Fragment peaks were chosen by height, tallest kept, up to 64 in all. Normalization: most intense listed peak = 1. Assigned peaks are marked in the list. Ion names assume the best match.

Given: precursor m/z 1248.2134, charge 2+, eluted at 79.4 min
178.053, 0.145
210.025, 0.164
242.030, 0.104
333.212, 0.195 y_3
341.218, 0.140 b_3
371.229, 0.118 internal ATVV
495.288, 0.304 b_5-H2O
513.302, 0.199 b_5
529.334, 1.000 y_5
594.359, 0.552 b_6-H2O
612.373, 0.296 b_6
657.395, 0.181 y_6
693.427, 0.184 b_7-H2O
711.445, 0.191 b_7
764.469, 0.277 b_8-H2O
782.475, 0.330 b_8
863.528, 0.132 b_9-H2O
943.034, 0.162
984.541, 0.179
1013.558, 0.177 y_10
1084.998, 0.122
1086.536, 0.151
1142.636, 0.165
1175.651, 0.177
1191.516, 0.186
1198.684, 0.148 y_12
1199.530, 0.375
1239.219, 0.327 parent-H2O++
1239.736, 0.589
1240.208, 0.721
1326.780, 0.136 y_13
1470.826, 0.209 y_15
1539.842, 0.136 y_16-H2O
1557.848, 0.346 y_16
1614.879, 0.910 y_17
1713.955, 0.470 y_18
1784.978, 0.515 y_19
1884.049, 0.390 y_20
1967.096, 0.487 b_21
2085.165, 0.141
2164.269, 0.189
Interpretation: VLQATVVAVGSGSKGKGGEIQPVSVK
Estimated probability: 0.99
Mods: none | Chemical formula: C109H191N31O35 | Calculated monoisotopic mass: 2494.4119 Da | Precursor mass error: +0.1 ppm | Share of listed intensity explained: 70% | Backbone bonds with an ion: 14 of 25 | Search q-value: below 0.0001 | Species: Homo sapiens | Neutral mass: 2494.412 Da | Residues the ladder does not order: V1-Q3, A4-T5, G12-S13, G15-K16, G17-I20, P22-V23, S24-K26

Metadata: Species in the dataset: Homo sapiens and Mus musculus. The protein sample was treated with trypsin for digestion. The spectra were recorded on Q Exactive.